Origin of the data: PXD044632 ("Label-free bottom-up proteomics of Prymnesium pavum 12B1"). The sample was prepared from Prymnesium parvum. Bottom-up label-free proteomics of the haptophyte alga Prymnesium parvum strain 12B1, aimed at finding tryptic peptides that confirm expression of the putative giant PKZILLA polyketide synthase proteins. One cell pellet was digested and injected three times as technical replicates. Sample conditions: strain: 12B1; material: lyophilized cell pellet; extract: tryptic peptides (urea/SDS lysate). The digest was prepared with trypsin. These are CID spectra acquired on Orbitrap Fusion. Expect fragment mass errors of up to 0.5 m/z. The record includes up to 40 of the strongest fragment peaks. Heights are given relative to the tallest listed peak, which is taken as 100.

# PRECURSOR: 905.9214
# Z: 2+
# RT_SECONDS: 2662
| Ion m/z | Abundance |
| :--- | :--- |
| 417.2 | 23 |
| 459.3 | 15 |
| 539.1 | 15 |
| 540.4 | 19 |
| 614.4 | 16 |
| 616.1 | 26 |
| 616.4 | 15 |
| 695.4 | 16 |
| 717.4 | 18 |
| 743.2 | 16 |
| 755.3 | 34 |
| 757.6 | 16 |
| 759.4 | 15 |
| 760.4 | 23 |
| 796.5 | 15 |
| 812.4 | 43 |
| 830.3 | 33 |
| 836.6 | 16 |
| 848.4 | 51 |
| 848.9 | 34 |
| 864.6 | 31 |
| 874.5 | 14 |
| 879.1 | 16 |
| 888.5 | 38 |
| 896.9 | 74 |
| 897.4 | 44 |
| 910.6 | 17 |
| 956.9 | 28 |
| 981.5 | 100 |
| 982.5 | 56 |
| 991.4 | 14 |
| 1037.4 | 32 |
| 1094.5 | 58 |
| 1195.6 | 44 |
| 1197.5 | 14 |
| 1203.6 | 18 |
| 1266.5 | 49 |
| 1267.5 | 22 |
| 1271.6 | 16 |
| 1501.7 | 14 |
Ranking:
1. DGEDKATIANNAAETYK [very strong]
Modifications: none
Calculated mass: 1809.8381 Da
Precursor mass error: -5.4 ppm
Bond coverage: 11 of 16
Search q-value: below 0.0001
Protein match: 14-3-3 domain-containing protein (AB1Y20_020595, A0AB34JYH1)
Organism: Prymnesium parvum
Neutral mass: 1809.828 Da
Peaks accounted for:
y4: 540.4
y7: 796.5
y8: 910.6
y9: 981.5
y10: 1094.5
y11: 1195.6
y12: 1266.5
y14(2+): 755.3
y16(2+): 848.4
b4: 417.2
b6: 616.1
b7: 717.4
b8: 830.3
b13: 1271.6
b15: 1501.7
b8-H2O: 812.4
parent-H2O(2+): 896.9
y9 iso1: 982.5
y12 iso1: 1267.5